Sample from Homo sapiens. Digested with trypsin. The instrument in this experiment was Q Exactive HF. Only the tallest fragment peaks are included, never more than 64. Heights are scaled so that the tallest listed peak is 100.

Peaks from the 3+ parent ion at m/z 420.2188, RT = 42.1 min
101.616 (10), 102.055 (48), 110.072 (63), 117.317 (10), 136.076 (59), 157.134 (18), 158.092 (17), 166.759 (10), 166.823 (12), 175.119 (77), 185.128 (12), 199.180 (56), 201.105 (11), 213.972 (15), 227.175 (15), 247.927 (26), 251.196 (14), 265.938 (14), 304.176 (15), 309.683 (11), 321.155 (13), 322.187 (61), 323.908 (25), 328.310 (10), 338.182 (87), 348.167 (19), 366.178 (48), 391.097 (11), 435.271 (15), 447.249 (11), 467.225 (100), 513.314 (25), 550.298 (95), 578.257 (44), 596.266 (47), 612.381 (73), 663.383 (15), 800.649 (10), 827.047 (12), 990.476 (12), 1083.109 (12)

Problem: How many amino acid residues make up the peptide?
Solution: The peptide is 10 residues long.

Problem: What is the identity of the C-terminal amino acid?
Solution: R = arginine.

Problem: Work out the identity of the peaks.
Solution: 175.119 y1 +R, 338.182 y2 +Y, 467.225 y3 +E, 596.266 y4 +E, 185.128 b2 +AI, 322.187 b3 +H, 435.271 b4 +L, 550.298 b5 +D, 663.383 b6 +L, 158.092 y1-NH3, 321.155 y2-NH3, 578.257 y4-H2O, 304.176 b3-H2O, 157.134 a2, 366.178 int. HLD, 102.055 immonium E, 110.072 immonium H, 136.076 immonium Y

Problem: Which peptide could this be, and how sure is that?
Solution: AIHLDLEEYR [near certain]

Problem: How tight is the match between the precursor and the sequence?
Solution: Expected m/z 420.2191; deviation -0.6 ppm.

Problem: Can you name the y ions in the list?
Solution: y1, y2, y3 and y4.